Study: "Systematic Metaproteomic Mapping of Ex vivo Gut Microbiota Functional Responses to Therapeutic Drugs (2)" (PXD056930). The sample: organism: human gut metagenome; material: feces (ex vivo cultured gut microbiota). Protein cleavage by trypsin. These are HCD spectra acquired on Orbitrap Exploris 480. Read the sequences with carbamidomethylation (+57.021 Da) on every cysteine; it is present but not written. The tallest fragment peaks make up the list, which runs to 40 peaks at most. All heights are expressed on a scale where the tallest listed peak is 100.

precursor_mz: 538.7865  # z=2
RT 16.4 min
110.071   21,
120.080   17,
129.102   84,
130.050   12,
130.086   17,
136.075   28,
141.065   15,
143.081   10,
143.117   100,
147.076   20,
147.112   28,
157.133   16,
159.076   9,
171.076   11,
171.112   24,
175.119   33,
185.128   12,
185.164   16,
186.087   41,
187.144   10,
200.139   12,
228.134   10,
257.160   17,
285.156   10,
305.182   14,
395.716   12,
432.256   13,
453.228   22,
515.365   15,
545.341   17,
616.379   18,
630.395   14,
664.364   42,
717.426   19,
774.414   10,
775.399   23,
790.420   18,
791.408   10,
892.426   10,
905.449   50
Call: GGAVQPYVSAK
Certainty: 90%
Mods: none | Chemical formula: C48H77N13O15 | Explained intensity: 38% | Bond coverage: 5 of 10 | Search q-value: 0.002 | Measured neutral mass: 1075.558 Da
Peaks accounted for:
110.071   21 <?>,
120.080   17 <?>,
129.102   84 <y1-H2O>,
130.050   12 <?>,
130.086   17 <y1-NH3>,
136.075   28 <Imm-Y>,
141.065   15 <?>,
143.081   10 <?>,
143.117   100 <?>,
147.076   20 <?>,
147.112   28 <y1>,
157.133   16 <?>,
159.076   9 <?>,
171.076   11 <?>,
171.112   24 <?>,
175.119   33 <?>,
185.128   12 <?>,
185.164   16 <?>,
186.087   41 <b3>,
187.144   10 <?>,
200.139   12 <y2-H2O>,
228.134   10 <int(GAV)>,
257.160   17 <a4>,
285.156   10 <b4>,
305.182   14 <y3>,
395.716   12 <?>,
432.256   13 <?>,
453.228   22 <?>,
515.365   15 <?>,
545.341   17 <?>,
616.379   18 <?>,
630.395   14 <?>,
664.364   42 <y6>,
717.426   19 <?>,
774.414   10 <y7-H2O>,
775.399   23 <y7-NH3>,
790.420   18 <?>,
791.408   10 <?>,
892.426   10 <?>,
905.449   50 <?>
Likely also present: GIDCDKIVR, 2+, precursor 538.28. Ions: 171.112: b2 | 175.119: y1 | 515.365: y4 | 630.395: y5 | 790.420: y6 | 905.449: y7